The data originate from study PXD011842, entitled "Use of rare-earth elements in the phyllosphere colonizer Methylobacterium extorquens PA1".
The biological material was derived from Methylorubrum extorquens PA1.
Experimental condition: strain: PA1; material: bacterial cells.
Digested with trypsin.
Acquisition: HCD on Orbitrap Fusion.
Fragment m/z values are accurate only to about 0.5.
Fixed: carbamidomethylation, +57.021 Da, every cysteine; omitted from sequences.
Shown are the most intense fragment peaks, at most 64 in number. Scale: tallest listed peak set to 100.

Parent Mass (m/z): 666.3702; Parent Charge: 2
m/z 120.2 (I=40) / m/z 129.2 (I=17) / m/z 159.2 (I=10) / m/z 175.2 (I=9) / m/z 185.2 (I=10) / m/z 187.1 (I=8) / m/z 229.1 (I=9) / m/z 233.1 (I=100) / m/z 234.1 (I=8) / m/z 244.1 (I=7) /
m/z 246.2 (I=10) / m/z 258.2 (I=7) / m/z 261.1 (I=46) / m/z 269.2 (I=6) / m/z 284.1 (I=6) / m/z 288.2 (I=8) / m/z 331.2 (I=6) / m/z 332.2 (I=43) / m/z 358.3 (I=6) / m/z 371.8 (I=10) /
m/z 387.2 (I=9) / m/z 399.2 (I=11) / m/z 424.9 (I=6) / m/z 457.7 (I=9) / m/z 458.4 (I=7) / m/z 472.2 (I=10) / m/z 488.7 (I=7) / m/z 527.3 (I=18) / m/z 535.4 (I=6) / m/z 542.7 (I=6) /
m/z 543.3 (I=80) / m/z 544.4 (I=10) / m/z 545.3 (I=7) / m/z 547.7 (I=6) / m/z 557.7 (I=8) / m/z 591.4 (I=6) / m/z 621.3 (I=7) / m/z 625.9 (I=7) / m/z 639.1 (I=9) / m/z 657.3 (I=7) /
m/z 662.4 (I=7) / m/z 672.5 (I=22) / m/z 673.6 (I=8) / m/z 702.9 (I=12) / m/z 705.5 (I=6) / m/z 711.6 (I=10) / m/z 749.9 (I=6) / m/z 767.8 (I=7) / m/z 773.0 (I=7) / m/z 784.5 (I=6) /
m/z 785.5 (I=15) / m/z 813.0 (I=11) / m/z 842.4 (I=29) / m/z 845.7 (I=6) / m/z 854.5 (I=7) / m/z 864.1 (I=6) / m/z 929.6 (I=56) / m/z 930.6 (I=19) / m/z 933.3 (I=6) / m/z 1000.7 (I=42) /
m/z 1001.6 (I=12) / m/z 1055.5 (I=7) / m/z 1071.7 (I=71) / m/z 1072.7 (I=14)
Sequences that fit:
1. FIAASGLEPGTLR (near certain)
PTMs: none
Precursor mass error: +1.0 ppm
Intensity explained: 60%
Backbone bonds with an ion: 9 of 12
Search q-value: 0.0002
Source protein: Uncharacterized protein (BK022_20795, A0A1S1P2C1)
Position in protein: 33-45
Protein's organism: Methylorubrum extorquens
Observed mass: 1330.726 Da
Residues whose order the peaks leave open: F1-I2, P9-T11
Peak identities:
m/z 120.2 (I=40) (?) / m/z 129.2 (I=17) (?) / m/z 159.2 (I=10) (?) / m/z 175.2 (I=9) (y1) / m/z 185.2 (I=10) (?) / m/z 187.1 (I=8) (?) / m/z 229.1 (I=9) (?) / m/z 233.1 (I=100) (a2) / m/z 234.1 (I=8) (?) / m/z 244.1 (I=7) (?) /
m/z 246.2 (I=10) (?) / m/z 258.2 (I=7) (?) / m/z 261.1 (I=46) (b2) / m/z 269.2 (I=6) (?) / m/z 284.1 (I=6) (?) / m/z 288.2 (I=8) (y2) / m/z 331.2 (I=6) (?) / m/z 332.2 (I=43) (b3) / m/z 358.3 (I=6) (?) / m/z 371.8 (I=10) (?) /
m/z 387.2 (I=9) (?) / m/z 399.2 (I=11) (?) / m/z 424.9 (I=6) (?) / m/z 457.7 (I=9) (?) / m/z 458.4 (I=7) (?) / m/z 472.2 (I=10) (b5-H2O) / m/z 488.7 (I=7) (?) / m/z 527.3 (I=18) (?) / m/z 535.4 (I=6) (?) / m/z 542.7 (I=6) (?) /
m/z 543.3 (I=80) (y5) / m/z 544.4 (I=10) (y5 isotope) / m/z 545.3 (I=7) (?) / m/z 547.7 (I=6) (?) / m/z 557.7 (I=8) (?) / m/z 591.4 (I=6) (?) / m/z 621.3 (I=7) (?) / m/z 625.9 (I=7) (?) / m/z 639.1 (I=9) (?) / m/z 657.3 (I=7) (?) /
m/z 662.4 (I=7) (?) / m/z 672.5 (I=22) (y6) / m/z 673.6 (I=8) (y6 isotope) / m/z 702.9 (I=12) (?) / m/z 705.5 (I=6) (?) / m/z 711.6 (I=10) (?) / m/z 749.9 (I=6) (?) / m/z 767.8 (I=7) (?) / m/z 773.0 (I=7) (?) / m/z 784.5 (I=6) (?) /
m/z 785.5 (I=15) (y7) / m/z 813.0 (I=11) (?) / m/z 842.4 (I=29) (y8) / m/z 845.7 (I=6) (?) / m/z 854.5 (I=7) (?) / m/z 864.1 (I=6) (?) / m/z 929.6 (I=56) (y9) / m/z 930.6 (I=19) (y9 isotope) / m/z 933.3 (I=6) (?) / m/z 1000.7 (I=42) (y10) /
m/z 1001.6 (I=12) (y10 isotope) / m/z 1055.5 (I=7) (?) / m/z 1071.7 (I=71) (y11) / m/z 1072.7 (I=14) (y11 isotope)